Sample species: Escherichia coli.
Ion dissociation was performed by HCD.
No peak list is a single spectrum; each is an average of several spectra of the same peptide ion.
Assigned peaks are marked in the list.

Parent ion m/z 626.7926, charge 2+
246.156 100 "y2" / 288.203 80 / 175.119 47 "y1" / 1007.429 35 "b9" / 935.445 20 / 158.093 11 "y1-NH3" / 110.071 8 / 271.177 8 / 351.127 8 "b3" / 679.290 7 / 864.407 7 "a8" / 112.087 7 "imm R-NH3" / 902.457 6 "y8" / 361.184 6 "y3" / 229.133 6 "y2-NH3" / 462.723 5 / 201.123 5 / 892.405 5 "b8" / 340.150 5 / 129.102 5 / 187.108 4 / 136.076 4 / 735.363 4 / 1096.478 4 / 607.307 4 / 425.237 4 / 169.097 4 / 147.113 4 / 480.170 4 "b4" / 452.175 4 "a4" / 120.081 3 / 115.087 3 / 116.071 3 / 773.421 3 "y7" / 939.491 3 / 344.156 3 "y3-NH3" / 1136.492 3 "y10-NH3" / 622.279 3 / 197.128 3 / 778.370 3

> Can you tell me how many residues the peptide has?
Peptide length = 11 residues.

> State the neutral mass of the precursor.
1251.571 Da. Working: subtract the proton mass 1.00728 from the m/z, then multiply by 2.

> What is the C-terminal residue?
It is arginine (R).

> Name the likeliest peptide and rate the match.
VNDEGIIEDAR plus a sodium ion in place of a proton (+21.982 Da), site not determined, probability 99%

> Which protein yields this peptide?
Iron-sulfur cluster assembly scaffold protein IscU (iscU, P0ACD4), residues 47 to 57.